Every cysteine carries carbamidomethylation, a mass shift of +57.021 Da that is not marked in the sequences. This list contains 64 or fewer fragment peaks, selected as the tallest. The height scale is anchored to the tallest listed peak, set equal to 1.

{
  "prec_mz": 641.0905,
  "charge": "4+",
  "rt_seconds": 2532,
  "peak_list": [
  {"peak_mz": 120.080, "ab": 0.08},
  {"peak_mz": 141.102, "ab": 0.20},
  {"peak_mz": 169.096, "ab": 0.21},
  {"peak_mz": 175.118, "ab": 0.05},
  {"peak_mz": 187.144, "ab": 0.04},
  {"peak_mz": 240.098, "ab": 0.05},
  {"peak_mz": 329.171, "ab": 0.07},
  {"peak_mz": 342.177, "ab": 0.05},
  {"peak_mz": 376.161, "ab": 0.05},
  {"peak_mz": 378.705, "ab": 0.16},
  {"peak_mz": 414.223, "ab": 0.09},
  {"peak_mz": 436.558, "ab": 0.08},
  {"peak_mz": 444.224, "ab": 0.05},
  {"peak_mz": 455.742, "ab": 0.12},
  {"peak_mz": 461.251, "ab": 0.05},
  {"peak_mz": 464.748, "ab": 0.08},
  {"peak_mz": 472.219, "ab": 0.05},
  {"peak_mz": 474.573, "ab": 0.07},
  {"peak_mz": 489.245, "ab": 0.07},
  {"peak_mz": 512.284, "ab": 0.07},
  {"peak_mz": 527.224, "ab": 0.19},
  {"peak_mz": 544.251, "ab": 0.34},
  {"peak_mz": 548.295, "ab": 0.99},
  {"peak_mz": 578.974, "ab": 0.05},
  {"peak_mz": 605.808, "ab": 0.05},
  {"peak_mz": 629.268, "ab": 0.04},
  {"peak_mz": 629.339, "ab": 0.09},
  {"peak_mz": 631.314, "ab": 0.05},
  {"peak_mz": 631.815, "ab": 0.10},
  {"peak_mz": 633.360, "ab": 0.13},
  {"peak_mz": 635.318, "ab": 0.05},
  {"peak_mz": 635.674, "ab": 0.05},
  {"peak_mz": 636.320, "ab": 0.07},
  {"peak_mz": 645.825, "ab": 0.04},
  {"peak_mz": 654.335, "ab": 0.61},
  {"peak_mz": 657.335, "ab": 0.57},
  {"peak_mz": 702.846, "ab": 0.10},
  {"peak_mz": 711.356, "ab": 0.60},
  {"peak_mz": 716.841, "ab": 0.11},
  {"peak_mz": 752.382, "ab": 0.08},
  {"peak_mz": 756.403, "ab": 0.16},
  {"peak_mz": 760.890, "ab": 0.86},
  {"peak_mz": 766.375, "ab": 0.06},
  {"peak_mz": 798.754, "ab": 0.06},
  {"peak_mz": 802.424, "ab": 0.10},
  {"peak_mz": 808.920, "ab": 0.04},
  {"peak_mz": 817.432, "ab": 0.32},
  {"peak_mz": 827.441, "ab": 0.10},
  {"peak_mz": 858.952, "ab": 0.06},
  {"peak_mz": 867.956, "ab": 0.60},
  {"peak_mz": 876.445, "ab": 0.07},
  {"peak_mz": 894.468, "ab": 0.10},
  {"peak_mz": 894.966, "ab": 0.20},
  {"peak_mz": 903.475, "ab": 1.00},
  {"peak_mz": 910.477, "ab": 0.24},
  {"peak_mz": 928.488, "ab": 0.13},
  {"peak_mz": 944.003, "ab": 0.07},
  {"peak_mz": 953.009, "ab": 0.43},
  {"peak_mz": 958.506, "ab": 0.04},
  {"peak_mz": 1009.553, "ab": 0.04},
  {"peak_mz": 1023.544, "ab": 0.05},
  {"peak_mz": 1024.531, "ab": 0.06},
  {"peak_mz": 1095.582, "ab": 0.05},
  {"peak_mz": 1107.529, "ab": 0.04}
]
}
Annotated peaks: 175.118 -> y1 +R | 802.424 -> y7 | 1095.582 -> y9 +HR | 548.295 -> y9^2 | 605.808 -> y10^2 +D | 654.335 -> y11^2 +P | 436.558 -> y11^3 | 711.356 -> y12^2 +N | 474.573 -> y12^3 | 760.890 -> y13^2 +V | 817.432 -> y14^2 +I | 867.956 -> y15^2 +T | 578.974 -> y15^3 | 903.475 -> y16^2 +A | 953.009 -> y17^2 +V | 635.674 -> y17^3 | 1009.553 -> y18^2 +I | 169.096 -> b2 +PA | 544.251 -> b6 | 657.335 -> b7 +I | 756.403 -> b8 +V | 827.441 -> b9 +A | 928.488 -> b10 +T | 645.825 -> y11-17^2 | 702.846 -> y12-17^2 | 752.382 -> y13-17^2 | 808.920 -> y14-17^2 | 858.952 -> y15-18^2 | 894.468 -> y16-18^2 | 894.966 -> y16-17^2 | 944.003 -> y17-18^2 | 527.224 -> b6-17 | 910.477 -> b10-18 | 141.102 -> a2 | 629.339 -> a7 | 342.177 -> int GGNI | 376.161 -> int FGGN | 120.080 -> imm. F
First choice: PAFGGNIVATIVNPDHRPQMATVR (99%)
Modifications: none; Formula: C112H181N35O32S; Monoisotopic mass: 2560.3333 Da; Mass error: -0.1 ppm; Share of listed intensity explained: 83%; Bond coverage: 13 of 23; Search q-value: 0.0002; Residues the ladder does not order: P1-A2, F3-N6, H16-R17, P18-V23

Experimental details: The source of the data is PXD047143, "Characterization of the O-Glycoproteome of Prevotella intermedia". The biological source of the sample is Prevotella intermedia ATCC 25611 = DSM 20706. The sample: strain: ATCC 25611. Cleaved with trypsin. Acquisition was done on Orbitrap Fusion Lumos.